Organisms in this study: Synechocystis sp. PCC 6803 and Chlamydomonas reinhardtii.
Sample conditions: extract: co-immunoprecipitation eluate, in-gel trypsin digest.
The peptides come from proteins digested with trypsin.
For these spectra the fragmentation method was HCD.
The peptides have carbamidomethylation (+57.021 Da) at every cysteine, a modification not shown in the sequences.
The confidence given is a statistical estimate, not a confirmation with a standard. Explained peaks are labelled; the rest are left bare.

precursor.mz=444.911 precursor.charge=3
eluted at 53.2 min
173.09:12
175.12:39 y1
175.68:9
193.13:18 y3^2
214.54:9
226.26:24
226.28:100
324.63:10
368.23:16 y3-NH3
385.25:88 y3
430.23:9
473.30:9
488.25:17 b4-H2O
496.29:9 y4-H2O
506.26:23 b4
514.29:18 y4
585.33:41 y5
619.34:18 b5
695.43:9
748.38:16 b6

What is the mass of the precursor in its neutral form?
1331.711 Da, where the mass equals 3 times (m/z − 1.00728).

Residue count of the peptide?
11 residues long.

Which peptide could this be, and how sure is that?
KFETLEAEPLR
Conf.: very strong
Not ruled out: none found

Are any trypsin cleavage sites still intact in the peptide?
1 missed, following K1.